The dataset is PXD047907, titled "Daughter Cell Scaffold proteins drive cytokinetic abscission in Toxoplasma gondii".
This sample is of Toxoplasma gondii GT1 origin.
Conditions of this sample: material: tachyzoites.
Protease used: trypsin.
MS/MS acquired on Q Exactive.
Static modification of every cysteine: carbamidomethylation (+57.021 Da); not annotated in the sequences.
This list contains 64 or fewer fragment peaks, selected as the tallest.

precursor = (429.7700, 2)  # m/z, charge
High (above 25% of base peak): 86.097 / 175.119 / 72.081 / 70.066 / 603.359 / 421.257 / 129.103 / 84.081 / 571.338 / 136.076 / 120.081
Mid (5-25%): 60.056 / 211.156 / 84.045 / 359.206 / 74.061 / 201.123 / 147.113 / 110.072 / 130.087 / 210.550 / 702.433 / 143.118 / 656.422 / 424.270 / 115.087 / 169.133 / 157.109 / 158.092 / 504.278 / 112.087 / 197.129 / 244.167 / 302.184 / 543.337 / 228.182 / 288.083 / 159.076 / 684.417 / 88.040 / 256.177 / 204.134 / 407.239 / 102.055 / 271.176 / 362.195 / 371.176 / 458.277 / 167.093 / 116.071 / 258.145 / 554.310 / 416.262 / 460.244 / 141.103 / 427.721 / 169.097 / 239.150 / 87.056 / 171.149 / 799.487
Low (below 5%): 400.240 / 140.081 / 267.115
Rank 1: RVPAFLR
Confidence: confident
Other possibilities: none close
Mods: none
Molecular formula: C40H67N13O8
Share of listed intensity explained: 59%
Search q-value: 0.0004
Neutral mass: 857.525 Da
Assigned peaks:
* 70.066 = immonium P
* 72.081 = immonium V
* 86.097 = immonium L/I
* 112.087 = immonium R-NH3
* 120.081 = immonium F
* 141.103 = internal PA-CO
* 157.109 = y(1)-H2O+
* 158.092 = y(1)-NH3+
* 169.097 = internal PA
* 169.133 = internal VP-CO
* 175.119 = y(1)+
* 197.129 = internal VP
* 228.182 = a(2)+
* 239.150 = b(2)-NH3+
* 256.177 = b(2)+
* 271.176 = y(2)-NH3+
* 302.184 = y(5)++
* 407.239 = b(4)-NH3+
* 421.257 = precursor-NH3++
* 424.270 = b(4)+
* 543.337 = a(5)+
* 554.310 = b(5)-NH3+
* 571.338 = b(5)+
* 603.359 = y(5)+
* 656.422 = a(6)+
* 684.417 = b(6)+
* 702.433 = y(6)+